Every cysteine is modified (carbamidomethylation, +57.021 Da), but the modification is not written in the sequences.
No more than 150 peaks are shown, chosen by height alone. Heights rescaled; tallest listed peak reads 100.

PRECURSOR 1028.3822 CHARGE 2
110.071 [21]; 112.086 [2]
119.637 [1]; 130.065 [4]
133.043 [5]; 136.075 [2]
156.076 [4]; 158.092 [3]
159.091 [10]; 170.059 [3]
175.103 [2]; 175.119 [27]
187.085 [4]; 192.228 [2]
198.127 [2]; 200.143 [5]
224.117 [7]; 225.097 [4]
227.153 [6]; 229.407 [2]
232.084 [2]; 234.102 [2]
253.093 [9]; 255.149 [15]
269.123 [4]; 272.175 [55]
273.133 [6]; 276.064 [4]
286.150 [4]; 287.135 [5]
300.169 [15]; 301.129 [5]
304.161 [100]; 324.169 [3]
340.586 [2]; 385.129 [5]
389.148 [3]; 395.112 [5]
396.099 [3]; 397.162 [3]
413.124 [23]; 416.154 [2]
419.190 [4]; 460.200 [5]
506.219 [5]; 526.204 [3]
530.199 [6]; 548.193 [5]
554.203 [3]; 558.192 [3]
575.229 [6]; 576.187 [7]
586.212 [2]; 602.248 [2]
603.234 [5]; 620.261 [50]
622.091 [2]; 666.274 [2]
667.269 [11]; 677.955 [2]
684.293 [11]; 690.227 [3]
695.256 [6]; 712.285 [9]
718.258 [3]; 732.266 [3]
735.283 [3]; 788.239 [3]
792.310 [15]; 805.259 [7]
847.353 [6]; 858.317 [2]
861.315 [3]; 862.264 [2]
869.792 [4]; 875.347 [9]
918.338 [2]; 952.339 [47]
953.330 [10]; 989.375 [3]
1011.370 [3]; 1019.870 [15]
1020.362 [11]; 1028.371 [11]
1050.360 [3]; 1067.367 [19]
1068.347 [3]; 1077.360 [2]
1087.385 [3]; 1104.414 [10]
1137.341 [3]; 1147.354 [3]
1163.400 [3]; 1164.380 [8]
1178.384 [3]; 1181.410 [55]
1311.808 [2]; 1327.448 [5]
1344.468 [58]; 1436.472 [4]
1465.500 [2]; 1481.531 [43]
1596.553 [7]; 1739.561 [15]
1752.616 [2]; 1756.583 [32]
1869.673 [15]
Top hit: WICDHYNDCGDNSDER (very strong)
Chemical formula: C82H114N26O33S2
Precursor mass error: +0.8 ppm
Bonds covered: 15 of 15
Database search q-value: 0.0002
Observed mass: 2054.750 Da
Order not fixed by the main ion series: none
Peak annotations: imm. H at 110.071, imm. R-NH3 at 112.086, imm. C(cam) at 133.043, imm. Y at 136.075, y1-NH3 at 158.092, imm. W at 159.091, y1 at 175.119, internal DH-CO at 225.097, internal DH at 253.093, a2 at 272.175, internal HY-CO at 273.133, internal CD at 276.064, y2-H2O at 286.150, y2-NH3 at 287.135, b2 at 300.169, internal HY at 301.129, y2 at 304.161, internal ICD at 389.148, internal CDH at 413.124, internal DHY at 416.154, y3 at 419.190, b3 at 460.200, y4 at 506.219, internal ICDH at 526.204, internal DHYN at 530.199, b4 at 575.229, internal CDHY at 576.187, y5-H2O at 602.248, y5-NH3 at 603.234, y5 at 620.261, a5 at 684.293, b5 at 712.285, y6-NH3 at 718.258, y12-H2O^2+ at 732.266, y6 at 735.283, y7 at 792.310, a6 at 847.353, y14-H2O^2+ at 869.792, b6 at 875.347, y8 at 952.339, parent-NH3^2+ at 1019.870, parent^2+ at 1028.371, y9 at 1067.367, b8-NH3 at 1087.385, b8 at 1104.414, y10-H2O at 1163.400, y10-NH3 at 1164.380, y10 at 1181.410, y11-NH3 at 1327.448, y11 at 1344.468, y12 at 1481.531, y13 at 1596.553, y14-NH3 at 1739.561, y14 at 1756.583, y15 at 1869.673

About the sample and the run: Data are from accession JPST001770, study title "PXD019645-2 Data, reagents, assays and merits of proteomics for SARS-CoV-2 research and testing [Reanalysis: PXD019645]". Peptides were generated by digestion with trypsin. Acquisition instrument: Orbitrap Fusion Lumos.